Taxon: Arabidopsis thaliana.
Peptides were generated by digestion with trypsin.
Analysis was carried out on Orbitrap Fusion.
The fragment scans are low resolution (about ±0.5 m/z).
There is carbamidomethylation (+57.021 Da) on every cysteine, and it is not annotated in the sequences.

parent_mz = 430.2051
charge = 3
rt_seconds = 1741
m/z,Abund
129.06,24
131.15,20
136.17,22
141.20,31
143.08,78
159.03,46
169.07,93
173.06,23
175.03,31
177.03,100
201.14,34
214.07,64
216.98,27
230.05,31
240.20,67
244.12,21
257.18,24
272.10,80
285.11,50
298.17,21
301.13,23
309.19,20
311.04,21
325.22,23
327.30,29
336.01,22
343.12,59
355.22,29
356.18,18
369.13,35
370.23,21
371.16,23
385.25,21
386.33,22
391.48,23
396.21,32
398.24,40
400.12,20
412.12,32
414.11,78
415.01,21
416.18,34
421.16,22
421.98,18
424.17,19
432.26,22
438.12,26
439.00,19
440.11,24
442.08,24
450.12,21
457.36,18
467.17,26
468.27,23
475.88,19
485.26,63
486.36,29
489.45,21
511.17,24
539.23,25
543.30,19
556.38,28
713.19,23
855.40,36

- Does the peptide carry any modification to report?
  No modification to report.

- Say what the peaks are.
  143.08,b2
177.03,y2
214.07,b3
257.18,a4
285.11,b4
301.13,y4-18
414.11,b5
415.01,b5 iso1
416.18,y5
424.17,p-18^3+
467.17,b6-18
485.26,b6

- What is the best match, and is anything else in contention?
  AAAAEAATSEPAASA (very strong)

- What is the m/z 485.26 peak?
  Identity of m/z 485.26: b6 - the first 6 residues (AAAAEA), charge 1+.

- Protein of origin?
  Large ribosomal subunit protein uL15c (RPL15, P25873), residues 263 to 277 (shared; other genes: 1).

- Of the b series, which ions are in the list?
  b2, b3, b4, b5 and b6.